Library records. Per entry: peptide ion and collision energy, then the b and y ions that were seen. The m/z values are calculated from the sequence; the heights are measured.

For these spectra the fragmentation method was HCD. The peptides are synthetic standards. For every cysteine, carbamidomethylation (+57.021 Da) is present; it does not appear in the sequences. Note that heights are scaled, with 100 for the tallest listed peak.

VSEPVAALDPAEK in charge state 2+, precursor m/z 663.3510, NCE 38
    147.113=3 <y1>
    187.108=5 <b2>
    276.155=9 <y2>
    316.150=4 <b3>
    347.193=6 <y3>
    444.245=100 <y4>
    505.779=3 <y10++>
    559.272=10 <y5>
    672.356=7 <y6>
    743.393=11 <y7>
    814.430=24 <y8>
    913.499=6 <y9>
    1010.552=8 <y10>

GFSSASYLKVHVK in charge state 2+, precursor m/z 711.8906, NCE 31
    147.113=38 <y1>
    205.097=56 <b2>
    246.181=38 <y2>
    292.129=59 <b3>
    379.161=16 <b4>
    383.240=56 <y3>
    482.309=36 <y4>
    487.295=16 <y8++>
    522.814=21 <y9++>
    566.330=48 <y10++>
    589.304=49 <b11++>
    609.846=90 <y11++>
    638.838=17 <b12++>
    683.380=14 <y12++>
    723.488=49 <y6>
    886.551=47 <y7>
    973.583=100 <y8>
    1040.541=30 <b10>
    1044.620=47 <y9>
    1131.652=37 <y10>
    1177.600=22 <b11>
    1218.684=40 <y11>
    1276.668=13 <b12>

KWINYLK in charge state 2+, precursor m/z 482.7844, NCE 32
    147.113=43 <y1>
    260.197=19 <y2>
    315.182=5 <b2>
    423.260=18 <y3>
    428.266=6 <b3>
    537.303=32 <y4>
    542.309=10 <b4>
    650.387=68 <y5>
    705.372=25 <b5>
    818.456=10 <b6>
    836.466=100 <y6>

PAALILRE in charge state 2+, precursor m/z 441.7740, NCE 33
    169.097=57 <b2>
    240.134=36 <b3>
    304.162=5 <y2>
    353.218=8 <b4>
    368.247=2 <b7++>
    417.246=16 <y3>
    466.302=2 <b5>
    530.330=34 <y4>
    643.414=35 <y5>
    714.451=96 <y6>
    785.488=100 <y7>

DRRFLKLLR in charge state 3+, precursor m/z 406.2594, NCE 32
    175.119=100 <y1>
    214.622=16 <b3++>
    288.156=6 <b4++>
    288.203=33 <y2>
    401.287=77 <y3>
    408.746=19 <b6++>
    465.288=11 <b7++>
    473.321=18 <y7++>
    521.830=20 <b8++>
    529.382=47 <y4>
    642.466=14 <y5>
    688.389=6 <b5>
    789.535=14 <y6>

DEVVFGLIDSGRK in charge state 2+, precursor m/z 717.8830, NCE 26
    245.077=56 <b2>
    344.145=100 <b3>
    360.235=2 <y3>
    423.246=2 <y8++>
    443.214=42 <b4>
    447.267=23 <y4>
    496.780=21 <y9++>
    546.314=31 <y10++>
    562.294=19 <y5>
    590.282=6 <b5>
    595.848=21 <y11++>
    647.304=6 <b6>
    660.370=10 <y12++>
    675.378=19 <y6>
    760.388=6 <b7>
    788.462=8 <y7>
    845.484=35 <y8>
    992.552=40 <y9>
    1091.621=13 <y10>

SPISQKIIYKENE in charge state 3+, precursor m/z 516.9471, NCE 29
    148.060=13 <y1>
    185.092=43 <b2>
    262.103=9 <y2>
    298.176=12 <b3>
    377.727=9 <b7++>
    391.146=7 <y3>
    398.198=5 <y6++>
    513.267=10 <b5>
    518.787=11 <y8++>
    519.241=18 <y4>
    582.817=5 <y9++>
    626.333=100 <y10++>
    641.362=27 <b6>
    644.369=12 <b11++>
    682.304=70 <y5>
    682.875=100 <y11++>
    701.390=12 <b12++>
    731.401=26 <y12++>
    754.446=20 <b7>
    795.388=63 <y6>
    908.472=24 <y7>

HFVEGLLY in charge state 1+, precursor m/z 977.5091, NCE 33
    285.135=100 <b2>
    295.165=5 <y2>
    384.203=35 <b3>
    513.246=26 <b4>
    570.267=30 <b5>
    683.351=59 <b6>
    796.435=24 <b7>

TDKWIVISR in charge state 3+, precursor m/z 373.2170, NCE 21
    175.119=5 <y1>
    188.121=5 <y3++>
    217.082=3 <b2>
    237.655=7 <y4++>
    262.151=26 <y2>
    322.674=1 <b5++>
    345.177=6 <b3>
    372.208=2 <b6++>
    375.235=100 <y3>
    451.285=4 <y7++>
    474.303=46 <y4>
    508.798=7 <y8++>
    531.256=16 <b4>
    587.388=3 <y5>
    644.340=38 <b5>
    743.409=8 <b6>
    773.467=3 <y6>

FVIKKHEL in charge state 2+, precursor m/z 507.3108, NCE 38
    132.102=14 <y1>
    247.144=52 <b2>
    261.145=4 <y2>
    327.700=8 <y5++>
    377.242=8 <b6++>
    384.242=15 <y6++>
    398.203=100 <y3>
    433.777=11 <y7++>
    441.763=3 <b7++>
    526.298=37 <y4>
    616.418=4 <b5>
    654.393=67 <y5>
    767.477=55 <y6>
    866.546=5 <y7>